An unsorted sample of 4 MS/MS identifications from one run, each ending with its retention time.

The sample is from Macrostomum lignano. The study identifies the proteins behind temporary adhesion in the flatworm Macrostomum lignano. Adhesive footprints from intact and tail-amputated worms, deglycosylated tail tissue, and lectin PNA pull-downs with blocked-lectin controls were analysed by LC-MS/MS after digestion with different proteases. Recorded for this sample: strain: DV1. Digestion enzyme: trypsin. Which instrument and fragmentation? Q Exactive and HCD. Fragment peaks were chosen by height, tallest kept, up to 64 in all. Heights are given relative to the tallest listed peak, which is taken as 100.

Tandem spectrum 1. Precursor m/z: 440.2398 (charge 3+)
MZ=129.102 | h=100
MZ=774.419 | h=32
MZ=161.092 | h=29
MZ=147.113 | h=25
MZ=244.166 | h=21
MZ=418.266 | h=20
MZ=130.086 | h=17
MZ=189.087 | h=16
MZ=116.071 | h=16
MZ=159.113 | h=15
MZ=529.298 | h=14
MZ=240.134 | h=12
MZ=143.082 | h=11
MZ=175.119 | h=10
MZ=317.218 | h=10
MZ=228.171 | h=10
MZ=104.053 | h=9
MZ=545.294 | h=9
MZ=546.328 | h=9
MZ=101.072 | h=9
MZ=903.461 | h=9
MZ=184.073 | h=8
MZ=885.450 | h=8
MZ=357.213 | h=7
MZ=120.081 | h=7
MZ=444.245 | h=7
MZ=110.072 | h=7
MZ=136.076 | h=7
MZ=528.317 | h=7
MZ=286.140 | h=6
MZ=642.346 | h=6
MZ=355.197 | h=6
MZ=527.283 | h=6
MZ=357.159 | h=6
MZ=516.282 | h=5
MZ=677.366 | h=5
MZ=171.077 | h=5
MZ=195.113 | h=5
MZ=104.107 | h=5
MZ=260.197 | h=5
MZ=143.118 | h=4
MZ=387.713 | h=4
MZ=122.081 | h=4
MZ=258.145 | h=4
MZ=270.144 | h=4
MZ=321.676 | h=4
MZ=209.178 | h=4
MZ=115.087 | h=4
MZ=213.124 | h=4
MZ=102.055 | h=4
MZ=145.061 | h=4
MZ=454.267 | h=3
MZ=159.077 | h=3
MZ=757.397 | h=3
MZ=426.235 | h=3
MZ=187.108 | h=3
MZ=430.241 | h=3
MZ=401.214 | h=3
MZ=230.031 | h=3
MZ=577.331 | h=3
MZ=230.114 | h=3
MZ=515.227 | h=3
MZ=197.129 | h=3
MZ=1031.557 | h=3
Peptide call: TSVKEPMQTGIK (99%)
Marked peaks:
MZ=129.102 | h=100 | ion=y1-H2O+
MZ=774.419 | h=32 | ion=y7+
MZ=161.092 | h=29 | ion=a2+
MZ=147.113 | h=25 | ion=y1+
MZ=244.166 | h=21 | ion=unassigned
MZ=418.266 | h=20 | ion=y4+
MZ=130.086 | h=17 | ion=y1-NH3+
MZ=189.087 | h=16 | ion=b2+
MZ=116.071 | h=16 | ion=unassigned
MZ=159.113 | h=15 | ion=y3++
MZ=529.298 | h=14 | ion=y5-NH3+
MZ=240.134 | h=12 | ion=internal-KE-H2O
MZ=143.082 | h=11 | ion=unassigned
MZ=175.119 | h=10 | ion=unassigned
MZ=317.218 | h=10 | ion=y3+
MZ=228.171 | h=10 | ion=internal-VK
MZ=104.053 | h=9 | ion=M immonium
MZ=545.294 | h=9 | ion=b5+
MZ=546.328 | h=9 | ion=y5+
MZ=101.072 | h=9 | ion=Q immonium
MZ=903.461 | h=9 | ion=y8+
MZ=184.073 | h=8 | ion=unassigned
MZ=885.450 | h=8 | ion=y8-H2O+
MZ=357.213 | h=7 | ion=internal-VKE
MZ=120.081 | h=7 | ion=unassigned
MZ=444.245 | h=7 | ion=internal-SVKE
MZ=110.072 | h=7 | ion=unassigned
MZ=136.076 | h=7 | ion=unassigned
MZ=528.317 | h=7 | ion=y5-H2O+
MZ=286.140 | h=6 | ion=unassigned
MZ=642.346 | h=6 | ion=b6+
MZ=355.197 | h=6 | ion=internal-KEP
MZ=527.283 | h=6 | ion=b5-H2O+
MZ=357.159 | h=6 | ion=internal-PMQ
MZ=516.282 | h=5 | ion=y9++
MZ=677.366 | h=5 | ion=y6+
MZ=171.077 | h=5 | ion=b2-H2O+
MZ=195.113 | h=5 | ion=unassigned
MZ=104.107 | h=5 | ion=unassigned
MZ=260.197 | h=5 | ion=y2+
MZ=143.118 | h=4 | ion=unassigned
MZ=387.713 | h=4 | ion=y7++
MZ=122.081 | h=4 | ion=unassigned
MZ=258.145 | h=4 | ion=internal-KE
MZ=270.144 | h=4 | ion=b3-H2O+
MZ=321.676 | h=4 | ion=b6++
MZ=209.178 | h=4 | ion=unassigned
MZ=115.087 | h=4 | ion=unassigned
MZ=213.124 | h=4 | ion=unassigned
MZ=102.055 | h=4 | ion=E immonium
MZ=145.061 | h=4 | ion=unassigned
MZ=454.267 | h=3 | ion=internal-VKEP
MZ=159.077 | h=3 | ion=internal-TG
MZ=757.397 | h=3 | ion=y7-NH3+
MZ=426.235 | h=3 | ion=unassigned
MZ=187.108 | h=3 | ion=internal-SV
MZ=430.241 | h=3 | ion=unassigned
MZ=401.214 | h=3 | ion=unassigned
MZ=230.031 | h=3 | ion=unassigned
MZ=577.331 | h=3 | ion=unassigned
MZ=230.114 | h=3 | ion=internal-QT
MZ=515.227 | h=3 | ion=internal-PMQTG
MZ=197.129 | h=3 | ion=unassigned
MZ=1031.557 | h=3 | ion=y9+
tR = 23.8 min

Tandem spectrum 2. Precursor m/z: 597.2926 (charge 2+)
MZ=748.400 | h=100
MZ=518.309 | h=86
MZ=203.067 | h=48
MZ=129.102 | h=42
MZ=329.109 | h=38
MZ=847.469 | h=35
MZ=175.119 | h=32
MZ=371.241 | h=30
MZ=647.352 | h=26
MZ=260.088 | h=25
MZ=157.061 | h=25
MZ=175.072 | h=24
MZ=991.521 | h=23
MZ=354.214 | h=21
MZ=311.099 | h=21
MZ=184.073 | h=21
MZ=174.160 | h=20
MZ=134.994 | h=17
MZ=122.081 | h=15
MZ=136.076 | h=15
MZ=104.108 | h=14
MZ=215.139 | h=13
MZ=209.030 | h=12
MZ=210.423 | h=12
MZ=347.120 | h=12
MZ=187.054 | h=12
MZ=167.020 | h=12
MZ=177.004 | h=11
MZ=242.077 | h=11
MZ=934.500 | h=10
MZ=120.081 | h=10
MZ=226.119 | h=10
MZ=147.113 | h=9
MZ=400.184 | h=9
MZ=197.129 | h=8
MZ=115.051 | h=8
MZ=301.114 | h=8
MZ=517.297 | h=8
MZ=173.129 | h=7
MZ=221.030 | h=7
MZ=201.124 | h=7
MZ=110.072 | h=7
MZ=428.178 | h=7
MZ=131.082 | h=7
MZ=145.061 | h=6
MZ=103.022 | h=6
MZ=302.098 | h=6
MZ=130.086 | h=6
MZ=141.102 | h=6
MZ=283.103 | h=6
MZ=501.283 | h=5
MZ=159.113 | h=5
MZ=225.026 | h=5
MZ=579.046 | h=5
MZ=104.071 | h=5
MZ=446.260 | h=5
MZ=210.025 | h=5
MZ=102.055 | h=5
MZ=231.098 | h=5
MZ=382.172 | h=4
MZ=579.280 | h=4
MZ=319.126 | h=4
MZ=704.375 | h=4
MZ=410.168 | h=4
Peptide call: SDGSVTEFPVR (99%)
Marked peaks:
MZ=748.400 | h=100 | ion=y6+
MZ=518.309 | h=86 | ion=y4+
MZ=203.067 | h=48 | ion=b2+
MZ=129.102 | h=42 | ion=unassigned
MZ=329.109 | h=38 | ion=b4-H2O+
MZ=847.469 | h=35 | ion=y7+
MZ=175.119 | h=32 | ion=y1+
MZ=371.241 | h=30 | ion=y3+
MZ=647.352 | h=26 | ion=y5+
MZ=260.088 | h=25 | ion=b3+
MZ=157.061 | h=25 | ion=unassigned
MZ=175.072 | h=24 | ion=a2+
MZ=991.521 | h=23 | ion=y9+
MZ=354.214 | h=21 | ion=y3-NH3+
MZ=311.099 | h=21 | ion=unassigned
MZ=184.073 | h=21 | ion=unassigned
MZ=174.160 | h=20 | ion=unassigned
MZ=134.994 | h=17 | ion=unassigned
MZ=122.081 | h=15 | ion=unassigned
MZ=136.076 | h=15 | ion=unassigned
MZ=104.108 | h=14 | ion=unassigned
MZ=215.139 | h=13 | ion=unassigned
MZ=209.030 | h=12 | ion=unassigned
MZ=210.423 | h=12 | ion=unassigned
MZ=347.120 | h=12 | ion=b4+
MZ=187.054 | h=12 | ion=unassigned
MZ=167.020 | h=12 | ion=unassigned
MZ=177.004 | h=11 | ion=unassigned
MZ=242.077 | h=11 | ion=b3-H2O+
MZ=934.500 | h=10 | ion=y8+
MZ=120.081 | h=10 | ion=F immonium
MZ=226.119 | h=10 | ion=unassigned
MZ=147.113 | h=9 | ion=unassigned
MZ=400.184 | h=9 | ion=unassigned
MZ=197.129 | h=8 | ion=internal-PV
MZ=115.051 | h=8 | ion=unassigned
MZ=301.114 | h=8 | ion=unassigned
MZ=517.297 | h=8 | ion=unassigned
MZ=173.129 | h=7 | ion=internal-VT-CO
MZ=221.030 | h=7 | ion=unassigned
MZ=201.124 | h=7 | ion=internal-VT
MZ=110.072 | h=7 | ion=unassigned
MZ=428.178 | h=7 | ion=b5-H2O+
MZ=131.082 | h=7 | ion=unassigned
MZ=145.061 | h=6 | ion=internal-GS
MZ=103.022 | h=6 | ion=unassigned
MZ=302.098 | h=6 | ion=unassigned
MZ=130.086 | h=6 | ion=unassigned
MZ=141.102 | h=6 | ion=unassigned
MZ=283.103 | h=6 | ion=unassigned
MZ=501.283 | h=5 | ion=y4-NH3+
MZ=159.113 | h=5 | ion=unassigned
MZ=225.026 | h=5 | ion=unassigned
MZ=579.046 | h=5 | ion=unassigned
MZ=104.071 | h=5 | ion=unassigned
MZ=446.260 | h=5 | ion=unassigned
MZ=210.025 | h=5 | ion=unassigned
MZ=102.055 | h=5 | ion=E immonium
MZ=231.098 | h=5 | ion=internal-TE
MZ=382.172 | h=4 | ion=unassigned
MZ=579.280 | h=4 | ion=unassigned
MZ=319.126 | h=4 | ion=a4+
MZ=704.375 | h=4 | ion=unassigned
MZ=410.168 | h=4 | ion=unassigned
tR = 33.9 min

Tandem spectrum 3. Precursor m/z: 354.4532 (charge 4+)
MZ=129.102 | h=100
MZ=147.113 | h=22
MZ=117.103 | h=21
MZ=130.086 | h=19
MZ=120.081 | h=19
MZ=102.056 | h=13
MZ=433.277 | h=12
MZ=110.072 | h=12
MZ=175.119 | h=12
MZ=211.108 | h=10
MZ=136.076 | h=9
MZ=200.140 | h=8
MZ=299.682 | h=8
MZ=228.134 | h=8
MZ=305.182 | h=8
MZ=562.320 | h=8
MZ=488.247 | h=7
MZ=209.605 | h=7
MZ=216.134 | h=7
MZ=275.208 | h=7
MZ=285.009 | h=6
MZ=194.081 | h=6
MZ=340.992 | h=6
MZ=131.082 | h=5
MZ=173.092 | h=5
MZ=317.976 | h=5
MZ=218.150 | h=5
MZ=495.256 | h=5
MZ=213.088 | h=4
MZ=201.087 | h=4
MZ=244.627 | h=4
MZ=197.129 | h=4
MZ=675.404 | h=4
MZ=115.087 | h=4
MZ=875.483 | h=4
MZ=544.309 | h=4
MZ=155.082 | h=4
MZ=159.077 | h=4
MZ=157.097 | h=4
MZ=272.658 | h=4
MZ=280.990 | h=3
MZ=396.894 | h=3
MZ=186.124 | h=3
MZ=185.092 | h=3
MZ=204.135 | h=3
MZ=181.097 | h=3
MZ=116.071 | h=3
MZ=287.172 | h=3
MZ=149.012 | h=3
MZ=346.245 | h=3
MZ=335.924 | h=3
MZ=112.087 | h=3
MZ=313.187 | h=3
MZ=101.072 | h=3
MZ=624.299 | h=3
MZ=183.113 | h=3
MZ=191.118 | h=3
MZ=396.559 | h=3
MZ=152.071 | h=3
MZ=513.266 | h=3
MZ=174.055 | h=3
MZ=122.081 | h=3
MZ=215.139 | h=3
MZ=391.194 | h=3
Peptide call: VQPSKAELESAKK (99%)
Marked peaks:
MZ=129.102 | h=100 | ion=y1-H2O+
MZ=147.113 | h=22 | ion=y1+
MZ=117.103 | h=21 | ion=unassigned
MZ=130.086 | h=19 | ion=y1-NH3+
MZ=120.081 | h=19 | ion=unassigned
MZ=102.056 | h=13 | ion=E immonium
MZ=433.277 | h=12 | ion=y4+
MZ=110.072 | h=12 | ion=unassigned
MZ=175.119 | h=12 | ion=unassigned
MZ=211.108 | h=10 | ion=b2-NH3+
MZ=136.076 | h=9 | ion=unassigned
MZ=200.140 | h=8 | ion=a2+
MZ=299.682 | h=8 | ion=unassigned
MZ=228.134 | h=8 | ion=b2+
MZ=305.182 | h=8 | ion=unassigned
MZ=562.320 | h=8 | ion=y5+
MZ=488.247 | h=7 | ion=unassigned
MZ=209.605 | h=7 | ion=unassigned
MZ=216.134 | h=7 | ion=unassigned
MZ=275.208 | h=7 | ion=y2+
MZ=285.009 | h=6 | ion=unassigned
MZ=194.081 | h=6 | ion=unassigned
MZ=340.992 | h=6 | ion=unassigned
MZ=131.082 | h=5 | ion=unassigned
MZ=173.092 | h=5 | ion=unassigned
MZ=317.976 | h=5 | ion=unassigned
MZ=218.150 | h=5 | ion=unassigned
MZ=495.256 | h=5 | ion=unassigned
MZ=213.088 | h=4 | ion=unassigned
MZ=201.087 | h=4 | ion=unassigned
MZ=244.627 | h=4 | ion=unassigned
MZ=197.129 | h=4 | ion=unassigned
MZ=675.404 | h=4 | ion=y6+
MZ=115.087 | h=4 | ion=unassigned
MZ=875.483 | h=4 | ion=y8+
MZ=544.309 | h=4 | ion=y5-H2O+
MZ=155.082 | h=4 | ion=unassigned
MZ=159.077 | h=4 | ion=unassigned
MZ=157.097 | h=4 | ion=unassigned
MZ=272.658 | h=4 | ion=y5-H2O++
MZ=280.990 | h=3 | ion=unassigned
MZ=396.894 | h=3 | ion=y11+++ isotope
MZ=186.124 | h=3 | ion=unassigned
MZ=185.092 | h=3 | ion=unassigned
MZ=204.135 | h=3 | ion=unassigned
MZ=181.097 | h=3 | ion=unassigned
MZ=116.071 | h=3 | ion=unassigned
MZ=287.172 | h=3 | ion=internal-SKA
MZ=149.012 | h=3 | ion=unassigned
MZ=346.245 | h=3 | ion=y3+
MZ=335.924 | h=3 | ion=unassigned
MZ=112.087 | h=3 | ion=unassigned
MZ=313.187 | h=3 | ion=internal-PSK
MZ=101.072 | h=3 | ion=Q immonium
MZ=624.299 | h=3 | ion=unassigned
MZ=183.113 | h=3 | ion=unassigned
MZ=191.118 | h=3 | ion=unassigned
MZ=396.559 | h=3 | ion=y11+++
MZ=152.071 | h=3 | ion=unassigned
MZ=513.266 | h=3 | ion=internal-PSKAE
MZ=174.055 | h=3 | ion=unassigned
MZ=122.081 | h=3 | ion=unassigned
MZ=215.139 | h=3 | ion=unassigned
MZ=391.194 | h=3 | ion=unassigned
tR = 18.0 min

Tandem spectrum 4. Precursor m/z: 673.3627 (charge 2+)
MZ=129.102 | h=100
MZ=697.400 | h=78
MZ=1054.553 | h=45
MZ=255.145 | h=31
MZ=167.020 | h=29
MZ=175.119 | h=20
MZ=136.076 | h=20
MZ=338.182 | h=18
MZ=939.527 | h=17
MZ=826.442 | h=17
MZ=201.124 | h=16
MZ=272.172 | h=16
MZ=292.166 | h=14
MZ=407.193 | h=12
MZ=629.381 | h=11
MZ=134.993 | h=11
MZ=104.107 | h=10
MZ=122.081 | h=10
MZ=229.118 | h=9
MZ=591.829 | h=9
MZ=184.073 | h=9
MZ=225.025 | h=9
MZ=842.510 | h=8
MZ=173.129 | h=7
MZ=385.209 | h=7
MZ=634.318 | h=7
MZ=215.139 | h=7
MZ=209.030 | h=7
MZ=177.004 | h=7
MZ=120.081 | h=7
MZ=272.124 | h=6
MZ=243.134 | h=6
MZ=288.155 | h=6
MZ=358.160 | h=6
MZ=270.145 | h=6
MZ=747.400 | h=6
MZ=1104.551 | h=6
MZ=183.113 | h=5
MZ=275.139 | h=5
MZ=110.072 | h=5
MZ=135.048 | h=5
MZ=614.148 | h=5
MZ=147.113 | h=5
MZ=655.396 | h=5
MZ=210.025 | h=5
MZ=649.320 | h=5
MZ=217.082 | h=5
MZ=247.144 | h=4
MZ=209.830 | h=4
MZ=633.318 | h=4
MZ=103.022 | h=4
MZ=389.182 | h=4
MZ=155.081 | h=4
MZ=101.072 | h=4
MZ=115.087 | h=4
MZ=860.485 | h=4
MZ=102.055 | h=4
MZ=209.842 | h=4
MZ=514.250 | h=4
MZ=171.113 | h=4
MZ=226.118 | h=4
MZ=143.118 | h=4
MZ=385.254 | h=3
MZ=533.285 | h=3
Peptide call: YKDLEPSQLPR (99%)
Marked peaks:
MZ=129.102 | h=100 | ion=unassigned
MZ=697.400 | h=78 | ion=y6+
MZ=1054.553 | h=45 | ion=y9+
MZ=255.145 | h=31 | ion=y2-NH3+
MZ=167.020 | h=29 | ion=unassigned
MZ=175.119 | h=20 | ion=y1+
MZ=136.076 | h=20 | ion=Y immonium
MZ=338.182 | h=18 | ion=unassigned
MZ=939.527 | h=17 | ion=y8+
MZ=826.442 | h=17 | ion=y7+
MZ=201.124 | h=16 | ion=internal-DL-CO
MZ=272.172 | h=16 | ion=y2+
MZ=292.166 | h=14 | ion=b2+
MZ=407.193 | h=12 | ion=b3+
MZ=629.381 | h=11 | ion=unassigned
MZ=134.993 | h=11 | ion=unassigned
MZ=104.107 | h=10 | ion=unassigned
MZ=122.081 | h=10 | ion=unassigned
MZ=229.118 | h=9 | ion=internal-DL
MZ=591.829 | h=9 | ion=y10++
MZ=184.073 | h=9 | ion=unassigned
MZ=225.025 | h=9 | ion=unassigned
MZ=842.510 | h=8 | ion=unassigned
MZ=173.129 | h=7 | ion=unassigned
MZ=385.209 | h=7 | ion=unassigned
MZ=634.318 | h=7 | ion=unassigned
MZ=215.139 | h=7 | ion=internal-LE-CO
MZ=209.030 | h=7 | ion=unassigned
MZ=177.004 | h=7 | ion=unassigned
MZ=120.081 | h=7 | ion=unassigned
MZ=272.124 | h=6 | ion=unassigned
MZ=243.134 | h=6 | ion=internal-LE
MZ=288.155 | h=6 | ion=unassigned
MZ=358.160 | h=6 | ion=internal-DLE
MZ=270.145 | h=6 | ion=unassigned
MZ=747.400 | h=6 | ion=unassigned
MZ=1104.551 | h=6 | ion=unassigned
MZ=183.113 | h=5 | ion=unassigned
MZ=275.139 | h=5 | ion=b2-NH3+
MZ=110.072 | h=5 | ion=unassigned
MZ=135.048 | h=5 | ion=unassigned
MZ=614.148 | h=5 | ion=unassigned
MZ=147.113 | h=5 | ion=unassigned
MZ=655.396 | h=5 | ion=unassigned
MZ=210.025 | h=5 | ion=unassigned
MZ=649.320 | h=5 | ion=b5+
MZ=217.082 | h=5 | ion=unassigned
MZ=247.144 | h=4 | ion=unassigned
MZ=209.830 | h=4 | ion=unassigned
MZ=633.318 | h=4 | ion=unassigned
MZ=103.022 | h=4 | ion=unassigned
MZ=389.182 | h=4 | ion=b3-H2O+
MZ=155.081 | h=4 | ion=unassigned
MZ=101.072 | h=4 | ion=Q immonium
MZ=115.087 | h=4 | ion=unassigned
MZ=860.485 | h=4 | ion=unassigned
MZ=102.055 | h=4 | ion=E immonium
MZ=209.842 | h=4 | ion=unassigned
MZ=514.250 | h=4 | ion=unassigned
MZ=171.113 | h=4 | ion=unassigned
MZ=226.118 | h=4 | ion=unassigned
MZ=143.118 | h=4 | ion=unassigned
MZ=385.254 | h=3 | ion=y3+
MZ=533.285 | h=3 | ion=unassigned
tR = 30.1 min